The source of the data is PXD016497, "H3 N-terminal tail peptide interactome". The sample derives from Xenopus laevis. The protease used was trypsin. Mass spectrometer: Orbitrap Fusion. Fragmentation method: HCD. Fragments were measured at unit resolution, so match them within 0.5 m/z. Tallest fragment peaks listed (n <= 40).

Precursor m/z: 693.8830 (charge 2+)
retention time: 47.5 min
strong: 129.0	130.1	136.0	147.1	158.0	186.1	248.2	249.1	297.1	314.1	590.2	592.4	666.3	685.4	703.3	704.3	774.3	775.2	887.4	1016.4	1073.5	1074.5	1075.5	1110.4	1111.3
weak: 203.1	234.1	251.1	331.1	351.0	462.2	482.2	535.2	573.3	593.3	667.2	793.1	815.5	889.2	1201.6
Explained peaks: 147.1 [y1], 248.2 [y2], 462.2 [y4], 590.2 [y5], 703.3 [y6], 774.3 [y7], 887.4 [y8], 1016.4 [y9], 1073.5 [y10], 1201.6 [y11], 186.1 [b2], 314.1 [b3], 129.0 [y1-H2O], 573.3 [y5-NH3], 297.1 [b3-NH3], 482.2 [b5-H2O], 666.3 [b7-H2O], 158.0 [a2], 704.3 [y6 isotope], 775.2 [y7 isotope], 1074.5 [y10 isotope]
Possible identities:
1. NAQGELALQTITK (prob. 0.99)
Theoretical neutral mass: 1385.7514 Da | Precursor mass error: +0.0 ppm | Matched intensity: 62% | Bonds covered: 10 of 12 | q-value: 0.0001 | Neutral mass: 1385.751 Da | Order not shown by the fragments: N1-A2, T10-I11